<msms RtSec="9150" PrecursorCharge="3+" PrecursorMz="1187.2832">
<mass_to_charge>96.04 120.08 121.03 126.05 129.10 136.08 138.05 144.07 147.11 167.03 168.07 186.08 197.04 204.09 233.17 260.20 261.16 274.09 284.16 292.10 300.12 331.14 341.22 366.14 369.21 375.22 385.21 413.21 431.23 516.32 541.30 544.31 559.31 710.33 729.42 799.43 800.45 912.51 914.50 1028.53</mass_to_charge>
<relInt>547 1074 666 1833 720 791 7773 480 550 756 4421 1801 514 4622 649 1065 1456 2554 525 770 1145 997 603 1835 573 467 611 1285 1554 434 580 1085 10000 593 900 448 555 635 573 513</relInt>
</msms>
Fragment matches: y1 147.11, y2 260.20, y3 375.22, y5 559.31, y7 729.42, y8 800.45, y9 914.50, y10 1028.53, b2 261.16, y1-H2O 129.10, y5-H2O 541.30, b4-H2O 431.23, b5-H2O 544.31, b8-H2O 799.43, b9-H2O 912.51, a2 233.17, int PSD 300.12, int IPTG 369.21, immonium F 120.08, immonium Y 136.08
Rank 1: FLTSIPTGIPEDATTLYLQNNQINNAGIPSDLK at M+1
Probability correct: 85%
PTMs: none
Formula: C158H252N40O53
Bond coverage: 9 of 32
Observed mass: 3558.828 Da (M+1 peak)

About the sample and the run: The material is from Homo sapiens. Protein cleavage by trypsin. Peptide fragmentation: HCD.